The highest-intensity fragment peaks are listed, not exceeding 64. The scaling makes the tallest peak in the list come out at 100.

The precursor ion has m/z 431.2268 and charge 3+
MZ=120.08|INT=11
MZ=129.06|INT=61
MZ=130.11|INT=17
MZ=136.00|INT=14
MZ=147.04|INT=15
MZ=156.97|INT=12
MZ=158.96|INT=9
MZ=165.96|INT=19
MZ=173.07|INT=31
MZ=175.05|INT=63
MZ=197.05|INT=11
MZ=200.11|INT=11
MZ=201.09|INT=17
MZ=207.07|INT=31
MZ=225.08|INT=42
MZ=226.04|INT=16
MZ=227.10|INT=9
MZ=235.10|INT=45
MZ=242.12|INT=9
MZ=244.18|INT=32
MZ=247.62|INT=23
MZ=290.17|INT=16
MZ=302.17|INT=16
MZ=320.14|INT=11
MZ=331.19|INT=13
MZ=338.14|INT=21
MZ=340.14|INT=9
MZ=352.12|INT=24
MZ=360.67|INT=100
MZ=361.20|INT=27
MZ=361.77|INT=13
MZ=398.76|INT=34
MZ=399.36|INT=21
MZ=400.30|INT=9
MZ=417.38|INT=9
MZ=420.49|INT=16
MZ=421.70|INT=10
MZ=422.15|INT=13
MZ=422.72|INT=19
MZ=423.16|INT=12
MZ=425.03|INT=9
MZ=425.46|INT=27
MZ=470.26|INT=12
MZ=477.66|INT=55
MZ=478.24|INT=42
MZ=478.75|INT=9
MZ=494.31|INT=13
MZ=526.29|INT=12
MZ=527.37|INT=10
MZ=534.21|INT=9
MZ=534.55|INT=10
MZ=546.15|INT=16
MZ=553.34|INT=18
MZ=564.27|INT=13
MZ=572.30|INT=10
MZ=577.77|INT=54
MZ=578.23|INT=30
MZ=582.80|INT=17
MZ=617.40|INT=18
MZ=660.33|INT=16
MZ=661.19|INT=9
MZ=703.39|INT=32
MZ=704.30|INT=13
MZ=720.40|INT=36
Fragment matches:
ion	m/z
y5^2	360.67
y1	175.05
y7^2	477.66
y9^2	577.77
b2	225.08
y5	720.40
b2-H2O	207.07
prec-H2O^3	425.46
b3	338.14
imm. Y	136.00
y2	331.19
y3	494.31
b3-H2O	320.14
a2	197.05
b5	572.30
y8^2	534.55
Possible sequences:
  HSIPHPEYRR (99%)
Modifications: none | Chemical formula: C57H86N20O15 | Precursor mass error: +0.3 ppm | Explained intensity: 37% | Cleavages seen: 7 of 9 | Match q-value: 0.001 | Source protein: Kallikrein-13 (KLK13, Q9UKR3) | Measured neutral mass: 1290.659 Da | Cleavage: one end was not made by the enzyme | Stretches of unproven order: P4-H5, P6-E7

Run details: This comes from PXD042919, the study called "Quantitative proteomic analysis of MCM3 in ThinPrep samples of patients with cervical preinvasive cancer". Derived from Homo sapiens. The sample: material: cervical cytology cells (ThinPrep liquid-based sample); method: Orbitrap Fusion, DDA. Protease: trypsin. Fragment masses are of low resolution, good to about 0.5 m/z.